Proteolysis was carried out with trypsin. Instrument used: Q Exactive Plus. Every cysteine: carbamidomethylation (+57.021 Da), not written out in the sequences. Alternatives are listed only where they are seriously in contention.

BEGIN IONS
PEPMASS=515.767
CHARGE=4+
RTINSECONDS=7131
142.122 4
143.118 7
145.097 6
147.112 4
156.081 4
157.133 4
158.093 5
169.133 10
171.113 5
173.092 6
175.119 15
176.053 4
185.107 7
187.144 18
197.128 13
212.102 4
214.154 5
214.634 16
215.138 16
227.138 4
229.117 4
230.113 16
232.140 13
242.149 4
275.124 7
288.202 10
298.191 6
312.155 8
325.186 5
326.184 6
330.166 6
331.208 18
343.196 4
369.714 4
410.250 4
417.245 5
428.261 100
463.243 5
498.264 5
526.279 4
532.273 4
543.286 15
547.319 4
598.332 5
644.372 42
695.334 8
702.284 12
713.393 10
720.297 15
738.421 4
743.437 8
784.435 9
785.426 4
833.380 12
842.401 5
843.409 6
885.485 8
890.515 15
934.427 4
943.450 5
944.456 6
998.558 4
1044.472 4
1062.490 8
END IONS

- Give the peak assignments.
  175.119 is y1 +R; 232.140 is y2 +G; 331.208 is y3 +V; 428.261 is y4 +P; 214.634 is y4++; 543.286 is y5 +D; 713.393 is y7 +GL; 784.435 is y8 +A; 885.485 is y9 +T; 998.558 is y10 +I; 720.297 is b7; 833.380 is b8 +L; 934.427 is b9 +T; 1062.490 is b10 +Q; 158.093 is y1-NH3; 410.250 is y4-H2O; 702.284 is b7-H2O; 1044.472 is b10-H2O; 143.118 is internal GL-CO; 145.097 is internal TA-CO; 169.133 is internal PV-CO; 171.113 is internal GL; 173.092 is internal TA; 187.144 is internal TL-CO; 197.128 is internal PV; 212.102 is internal TQ-H2O; 214.154 is internal QI-CO; 215.138 is internal TL; 229.117 is internal LD; 230.113 is internal TQ; 242.149 is internal QI; 312.155 is internal DPV; 325.186 is internal LTQ-H2O; 343.196 is internal LTQ

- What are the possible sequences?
  KACGDSTLTQITAGLDPVGR
Probability correct: 99%

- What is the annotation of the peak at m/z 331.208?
  m/z 331.208 = y3; the last 3 residues (VGR), charge 1+.